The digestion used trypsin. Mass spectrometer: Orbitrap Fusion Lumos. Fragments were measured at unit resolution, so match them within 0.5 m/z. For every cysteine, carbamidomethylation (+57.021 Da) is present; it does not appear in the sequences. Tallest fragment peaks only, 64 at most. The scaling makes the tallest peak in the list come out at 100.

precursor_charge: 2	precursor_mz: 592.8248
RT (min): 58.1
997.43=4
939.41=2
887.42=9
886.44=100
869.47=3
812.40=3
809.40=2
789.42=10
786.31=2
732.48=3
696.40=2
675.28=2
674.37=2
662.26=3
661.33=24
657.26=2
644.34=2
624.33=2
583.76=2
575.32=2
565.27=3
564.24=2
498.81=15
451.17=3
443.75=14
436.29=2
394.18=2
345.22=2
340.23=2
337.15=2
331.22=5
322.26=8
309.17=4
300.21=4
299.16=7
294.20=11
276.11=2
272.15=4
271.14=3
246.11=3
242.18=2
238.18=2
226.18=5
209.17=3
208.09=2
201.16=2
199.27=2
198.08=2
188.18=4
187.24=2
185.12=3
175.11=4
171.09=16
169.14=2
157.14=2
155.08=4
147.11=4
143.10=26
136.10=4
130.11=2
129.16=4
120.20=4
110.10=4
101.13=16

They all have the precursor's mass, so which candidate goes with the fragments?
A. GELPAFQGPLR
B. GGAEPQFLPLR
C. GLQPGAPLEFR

GLQPGAPLEFR, option C. A count of matched b and y ions gives 4 for A, 3 for B and 12 for C.

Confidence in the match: 99%
Assignments: 175.11 is y_1; 322.26 is y_2; 451.17 is y_3; 661.33 is y_5; 331.22 is y_5²⁺; 732.48 is y_6; 789.42 is y_7; 886.44 is y_8; 443.75 is y_8²⁺; 171.09 is b_2; 299.16 is b_3; 869.47 is y_8-NH3; 997.43 is y_9-NH3; 498.81 is y_9-H2O²⁺; 143.10 is a_2; 271.14 is a_3; 120.20 is imm(F); 662.26 is y_5+i; 887.42 is y_8+i